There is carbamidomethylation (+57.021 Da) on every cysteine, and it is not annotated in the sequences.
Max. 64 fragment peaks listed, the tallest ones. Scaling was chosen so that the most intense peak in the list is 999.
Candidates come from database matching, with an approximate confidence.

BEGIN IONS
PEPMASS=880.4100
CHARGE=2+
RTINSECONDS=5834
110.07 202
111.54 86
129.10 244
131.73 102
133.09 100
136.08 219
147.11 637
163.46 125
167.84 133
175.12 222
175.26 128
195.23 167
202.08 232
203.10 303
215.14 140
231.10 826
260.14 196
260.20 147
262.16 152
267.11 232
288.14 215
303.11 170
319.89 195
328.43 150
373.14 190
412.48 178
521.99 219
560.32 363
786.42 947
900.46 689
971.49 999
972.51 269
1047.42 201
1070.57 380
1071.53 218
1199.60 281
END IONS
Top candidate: TESNQ(deam)EVANPEHYIK
Reliability: tentative
Other candidates: TESN(deam)QEVANPEHYIK, tentative
Localization is not certain.
Protein's organism: Homo sapiens
Neutral mass: 1758.805 Da
Peak identities for the first candidate: 110.07 [imm. H]; 129.10 [y_1-H2O+]; 136.08 [imm. Y]; 147.11 [y_1+]; 202.08 [SN internal]; 203.10 [a_2+]; 231.10 [b_2+]; 260.20 [y_2+]; 267.11 [EH internal]; 373.14 [NQ(deam)E internal]; 560.32 [y_4+]; 786.42 [y_6+]; 900.46 [y_7+]; 971.49 [y_8+]; 1070.57 [y_9+]; 1199.60 [y_10+]

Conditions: The analysed material came from Homo sapiens. Protease: trypsin. Fragmentation | HCD.